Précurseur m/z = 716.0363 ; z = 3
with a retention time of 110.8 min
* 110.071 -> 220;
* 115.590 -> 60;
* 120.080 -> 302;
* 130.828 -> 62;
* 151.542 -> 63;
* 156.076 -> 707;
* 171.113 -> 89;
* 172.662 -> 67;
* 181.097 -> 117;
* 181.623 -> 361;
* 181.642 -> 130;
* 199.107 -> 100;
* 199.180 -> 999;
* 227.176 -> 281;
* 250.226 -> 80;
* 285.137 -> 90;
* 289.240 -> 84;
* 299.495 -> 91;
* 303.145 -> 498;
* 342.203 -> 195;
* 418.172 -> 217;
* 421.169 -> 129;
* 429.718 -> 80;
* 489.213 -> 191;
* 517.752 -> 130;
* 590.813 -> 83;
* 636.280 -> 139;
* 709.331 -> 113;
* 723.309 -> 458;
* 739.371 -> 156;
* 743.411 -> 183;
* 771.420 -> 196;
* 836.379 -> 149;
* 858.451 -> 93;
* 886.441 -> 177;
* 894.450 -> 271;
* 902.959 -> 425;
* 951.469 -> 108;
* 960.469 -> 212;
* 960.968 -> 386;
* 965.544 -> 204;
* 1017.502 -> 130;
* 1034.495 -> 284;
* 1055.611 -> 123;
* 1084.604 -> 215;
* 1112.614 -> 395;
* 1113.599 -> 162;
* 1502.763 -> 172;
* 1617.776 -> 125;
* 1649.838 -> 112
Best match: LLDPIREQFPTISFADFH, firm, 99%
PTMs: none; Calculated mass: 2145.0895 Da; Precursor mass error: -1.1 ppm; Bond coverage: 10 of 17; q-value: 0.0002; Observed mass: 2145.087 Da; Termini: one end was not made by the enzyme
Ion assignments:
  156.076 y1
  303.145 y2
  418.172 y3
  489.213 y4
  636.280 y5
  723.309 y6
  1034.495 y9
  517.752 y9++
  902.959 y15++
  960.469 y16++
  227.176 b2
  342.203 b3
  965.544 b8
  1112.614 b9
  285.137 y2-H2O
  894.450 y15-NH3++
  951.469 y16-H2O++
  199.180 a2
  171.113 PT-CO internal
  181.097 PT-H2O internal
  199.107 PT internal
  421.169 SFAD internal
  771.420 PIREQF internal
  110.071 immonium H
  120.080 immonium F
  960.968 y16++ iso1

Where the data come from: The sample was obtained from Arabidopsis thaliana. Sample conditions: genotype: DCS2 overexpression (YFP tag); treatment: immunoprecipitation bait DCS2 (YFP tag). Digestion protease: trypsin. How were the spectra acquired? On Orbitrap Fusion, using HCD.